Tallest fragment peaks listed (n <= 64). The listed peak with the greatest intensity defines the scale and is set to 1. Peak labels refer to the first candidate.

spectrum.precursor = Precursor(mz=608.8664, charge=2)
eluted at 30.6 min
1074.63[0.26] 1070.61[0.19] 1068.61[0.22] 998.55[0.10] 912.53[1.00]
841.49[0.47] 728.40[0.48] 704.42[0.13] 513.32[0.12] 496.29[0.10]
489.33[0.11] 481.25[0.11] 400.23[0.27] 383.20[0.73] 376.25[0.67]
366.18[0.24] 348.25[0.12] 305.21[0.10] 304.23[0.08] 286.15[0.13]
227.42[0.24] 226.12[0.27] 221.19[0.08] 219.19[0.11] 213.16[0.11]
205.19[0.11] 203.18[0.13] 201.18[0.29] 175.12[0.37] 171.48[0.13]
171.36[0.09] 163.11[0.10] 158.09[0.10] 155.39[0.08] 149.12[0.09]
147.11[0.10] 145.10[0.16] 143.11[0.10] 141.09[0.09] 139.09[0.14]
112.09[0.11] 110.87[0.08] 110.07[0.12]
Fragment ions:
175.12	y1
400.23	y3
513.32	y4
728.40	y7
841.49	y8
376.25	b1
489.33	b2
704.42	b5
158.09	y1-NH3
286.15	y2-NH3
383.20	y3-NH3
496.29	y4-NH3
348.25	a1
226.12	internal PQ
112.09	Imm-R-NH3
305.21	whole tag
Best match: [iTRAQ8plex]-AIGGTLPQR - good
Mods: an iTRAQ 8-plex tag on the N-terminus | Formula: C46[13C]7H93N16[15N]O15 | Monoisotopic mass: 1215.7242 Da | Precursor mass error: -4.9 ppm | Protein: Fatty acid synthase (FASN, A0A452F4U3) | Residues: 2323-2331 | Precursor neutral mass: 1215.718 Da | Order not shown by the fragments: G3-T5, P7-Q8

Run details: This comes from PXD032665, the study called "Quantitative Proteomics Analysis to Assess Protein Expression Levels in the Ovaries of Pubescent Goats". Taxon: Capra hircus. Experimental condition: strain: Anhui white goat; material: ovary; itraq mix: prepubertal and pubertal ovaries. The proteins had been digested by trypsin. Acquired on Q Exactive HF.